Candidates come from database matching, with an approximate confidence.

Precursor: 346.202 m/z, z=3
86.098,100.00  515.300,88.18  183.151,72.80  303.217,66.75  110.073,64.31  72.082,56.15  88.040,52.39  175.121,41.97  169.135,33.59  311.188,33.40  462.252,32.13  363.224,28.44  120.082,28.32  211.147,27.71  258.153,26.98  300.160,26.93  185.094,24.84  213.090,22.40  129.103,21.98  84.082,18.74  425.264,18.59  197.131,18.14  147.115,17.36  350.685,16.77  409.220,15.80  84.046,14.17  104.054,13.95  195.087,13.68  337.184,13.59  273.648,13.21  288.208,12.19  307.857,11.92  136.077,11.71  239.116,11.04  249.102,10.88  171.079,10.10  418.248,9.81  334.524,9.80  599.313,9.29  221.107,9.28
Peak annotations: [(175.121, "y1"), (303.217, "y2"), (418.248, "y3"), (515.300, "y4"), (258.153, "y4^2"), (363.224, "y6^2"), (307.857, "y8^3"), (213.090, "b2"), (88.040, "a1"), (185.094, "a2"), (169.135, "PV-CO internal"), (183.151, "PI-CO internal"), (197.131, "PV internal"), (211.147, "PI internal"), (72.082, "imm. V"), (84.082, "imm. K-NH3"), (86.098, "imm. L/I")]
Peptide call: DPVPIPDKR
ID confidence: almost certain
Mods: none | Monoisotopic mass: 1035.5713 Da | Bond coverage: 7 of 8 | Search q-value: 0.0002 | Protein: Sin3 histone deacetylase corepressor complex component SDS3 (SUDS3, Q9H7L9) | Species: Homo sapiens | Measured neutral mass: 1035.584 Da | Termini: one end was not made by the enzyme | Order taken from the database: P4-I5

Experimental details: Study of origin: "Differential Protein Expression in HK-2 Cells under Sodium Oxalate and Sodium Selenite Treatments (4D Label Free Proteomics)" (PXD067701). The origin of the sample is Homo sapiens. Human proximal tubular HK-2 cells were exposed to sodium oxalate (with sodium selenite also studied) to investigate oxalate-induced injury and ferroptosis by label-free proteomics. These runs hold untreated HK-2 cells and sodium oxalate-treated cells, three replicates each. Experimental condition: strain: HK-2; material: cells. Proteolysis: trypsin. Instrument = Q Exactive; fragmentation = HCD.